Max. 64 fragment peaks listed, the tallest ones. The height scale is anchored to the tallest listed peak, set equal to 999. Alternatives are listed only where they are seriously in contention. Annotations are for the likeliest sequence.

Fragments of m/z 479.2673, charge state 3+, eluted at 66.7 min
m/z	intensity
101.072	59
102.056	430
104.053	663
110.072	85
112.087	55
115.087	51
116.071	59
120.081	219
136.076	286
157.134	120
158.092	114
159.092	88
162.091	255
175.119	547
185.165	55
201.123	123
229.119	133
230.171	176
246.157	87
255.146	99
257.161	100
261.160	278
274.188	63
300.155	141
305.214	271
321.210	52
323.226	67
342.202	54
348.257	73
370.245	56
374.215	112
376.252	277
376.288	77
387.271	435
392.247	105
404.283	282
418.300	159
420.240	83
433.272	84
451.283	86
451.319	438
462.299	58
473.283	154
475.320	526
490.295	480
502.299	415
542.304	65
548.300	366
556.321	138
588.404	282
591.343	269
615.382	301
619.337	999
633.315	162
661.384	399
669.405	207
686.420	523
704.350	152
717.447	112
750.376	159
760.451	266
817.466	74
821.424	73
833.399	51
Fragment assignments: 175.119 y1+ +R, 274.188 y2+ +V, 387.271 y3+ +L, 502.299 y4+ +D, 615.382 y5+ +L, 686.420 y6+ +A, 817.466 y7+ +M, 376.252 b1+ +(+304.21)-A, 490.295 b2+ +N, 619.337 b3+ +E, 750.376 b4+ +M, 158.092 y1-NH3+, 257.161 y2-NH3+, 370.245 y3-NH3+, 348.257 a1+, 462.299 a2+, 591.343 a3+, 201.123 internal LD-CO, 229.119 internal LD, 300.155 internal ALD, 342.202 internal LDL, 102.056 immonium E, 104.053 immonium M, 112.087 immonium R-NH3, 305.214 cleaved tag
Top candidate: (+304.21)-ANEMALDLVR
Chance of being right: 0.99
Modified residues: a TMTpro tag on the N-terminus
Chemical formula: C55[13C]7H107N15[15N]2O19S
Monoisotopic mass: 1434.7825 Da
Precursor mass error: -1.7 ppm
Share of listed intensity explained: 51%
Bond coverage: 9 of 9
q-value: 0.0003

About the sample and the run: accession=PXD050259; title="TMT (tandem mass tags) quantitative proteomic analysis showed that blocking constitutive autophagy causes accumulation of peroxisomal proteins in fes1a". This one is from Arabidopsis thaliana. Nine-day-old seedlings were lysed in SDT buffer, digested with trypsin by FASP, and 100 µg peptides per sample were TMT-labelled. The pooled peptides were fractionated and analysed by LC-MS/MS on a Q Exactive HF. Peptides were generated by digestion with trypsin. Instrument = Q Exactive HF; fragmentation = HCD.